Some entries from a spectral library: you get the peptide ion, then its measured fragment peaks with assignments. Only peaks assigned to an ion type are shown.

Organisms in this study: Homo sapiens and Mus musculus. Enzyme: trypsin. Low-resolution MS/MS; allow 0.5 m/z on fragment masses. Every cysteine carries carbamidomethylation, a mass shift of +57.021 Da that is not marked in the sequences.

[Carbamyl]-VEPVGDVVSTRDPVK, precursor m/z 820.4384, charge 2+
343.2 26 y3
369.2 8 b3
500.8 7 y9^2
685.1 100 y13^2
715.4 16 y6
802.3 27 y7
901.4 11 y8
902.6 6 y8 isotope
1000.6 19 y9
1001.6 16 y9 isotope
1026.5 8 b10
1027.5 6 b10 isotope
1172.6 7 y11
1173.7 7 y11 isotope
1182.6 6 b11
1254.8 8 y12-NH3
1280.6 19 b12-NH3
1281.7 10 b12-NH3 isotope
1297.6 35 b12
1298.7 19 b12 isotope
1368.8 8 y13
1493.8 6 b14
Confidence: fairly high